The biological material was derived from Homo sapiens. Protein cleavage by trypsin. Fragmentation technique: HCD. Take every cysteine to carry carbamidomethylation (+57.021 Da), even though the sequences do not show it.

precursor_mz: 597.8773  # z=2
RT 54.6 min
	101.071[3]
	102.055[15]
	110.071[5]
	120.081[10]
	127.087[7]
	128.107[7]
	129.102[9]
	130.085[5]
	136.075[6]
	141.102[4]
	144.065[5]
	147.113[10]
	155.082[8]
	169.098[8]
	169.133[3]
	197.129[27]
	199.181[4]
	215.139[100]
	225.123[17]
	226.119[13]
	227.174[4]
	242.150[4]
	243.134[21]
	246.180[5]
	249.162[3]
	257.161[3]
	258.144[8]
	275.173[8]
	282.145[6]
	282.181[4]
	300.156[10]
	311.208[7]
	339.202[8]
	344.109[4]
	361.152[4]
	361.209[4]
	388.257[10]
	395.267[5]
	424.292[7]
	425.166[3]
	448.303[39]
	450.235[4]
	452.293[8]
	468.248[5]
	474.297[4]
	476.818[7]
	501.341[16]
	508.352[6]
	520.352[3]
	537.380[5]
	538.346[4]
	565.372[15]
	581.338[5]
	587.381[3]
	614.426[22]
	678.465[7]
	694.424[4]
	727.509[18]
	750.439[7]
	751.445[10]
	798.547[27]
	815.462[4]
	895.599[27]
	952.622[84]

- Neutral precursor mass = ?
  1193.740 Da, found by subtracting 1.00728 from the m/z and multiplying the difference by 2.

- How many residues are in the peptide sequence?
  Peptide length = 11 residues.

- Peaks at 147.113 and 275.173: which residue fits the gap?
  With a residue mass of 128.059, glutamine (Q) matches the gap of 128.060.

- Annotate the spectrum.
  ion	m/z
imm(Q)	101.071
a1	102.055
GP-28 internal	127.087
y1-18	129.102
y1-17	130.085
PA-28 internal	141.102
y1	147.113
GP internal	155.082
PA internal	169.098
LL-28 internal	199.181
a2	215.139
b2-18	225.123
GPA internal	226.119
LL internal	227.174
LQ internal	242.150
b2	243.134
y2-18	257.161
y2-17	258.144
y2	275.173
b3-18	282.145
PAL internal	282.181
b3	300.156
LGPA internal	339.202
y3	388.257
PALL internal	395.267
y8^2+	448.303
b5-18	450.235
b5	468.248
y9^2+	476.818
y4	501.341
PALLL internal	508.352
y5	614.426
y6	727.509
y7	798.547
y8	895.599
y9	952.622

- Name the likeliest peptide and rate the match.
  [Acetyl]-SLGPALLLLQK [very high]

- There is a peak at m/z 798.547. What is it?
  The identity of the m/z 798.547 peak is y7: the last 7 residues (ALLLLQK), charge 1+.

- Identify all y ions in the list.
  y1, y2, y3, y4, y5, y6, y7, y8 and y9.

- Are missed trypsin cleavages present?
  It has none.